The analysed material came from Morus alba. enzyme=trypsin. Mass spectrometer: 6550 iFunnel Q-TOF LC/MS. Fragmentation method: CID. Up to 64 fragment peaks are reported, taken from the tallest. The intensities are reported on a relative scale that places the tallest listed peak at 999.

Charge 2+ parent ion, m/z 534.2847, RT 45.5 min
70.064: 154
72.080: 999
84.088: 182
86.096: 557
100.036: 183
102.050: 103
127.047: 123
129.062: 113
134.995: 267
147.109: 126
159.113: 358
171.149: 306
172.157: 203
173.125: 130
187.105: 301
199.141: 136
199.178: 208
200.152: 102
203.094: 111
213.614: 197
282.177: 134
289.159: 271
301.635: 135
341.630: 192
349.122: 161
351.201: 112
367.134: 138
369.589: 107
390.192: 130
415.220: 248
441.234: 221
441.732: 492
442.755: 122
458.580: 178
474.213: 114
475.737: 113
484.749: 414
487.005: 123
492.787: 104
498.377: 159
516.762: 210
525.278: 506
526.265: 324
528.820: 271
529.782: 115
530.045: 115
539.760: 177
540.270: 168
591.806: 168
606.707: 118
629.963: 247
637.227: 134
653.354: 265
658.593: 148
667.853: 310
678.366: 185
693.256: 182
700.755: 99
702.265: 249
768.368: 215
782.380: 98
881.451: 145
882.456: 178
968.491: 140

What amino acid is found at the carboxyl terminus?
Arginine (R).

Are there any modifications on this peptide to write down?
No, none to report.

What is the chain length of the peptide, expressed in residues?
9 residues in total.

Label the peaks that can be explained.
y(2) (289.159) | y(4) (540.270) | y(5) (653.354) | y(6) (768.368) | y(7) (881.451) | y(7)++ (441.234) | y(8) (968.491) | y(8)++ (484.749) | b(2) (187.105) | b(4) (415.220) | y(8)-H2O++ (475.737) | b(3)-H2O (282.177) | a(2) (159.113) | parent-H2O++ (525.278) | imm. V (72.080) | imm. L/I (86.096)

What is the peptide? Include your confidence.
VSLDLNHNR [0.99]

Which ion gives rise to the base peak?
For m/z 72.080, the assignment is imm. V: the immonium ion of valine.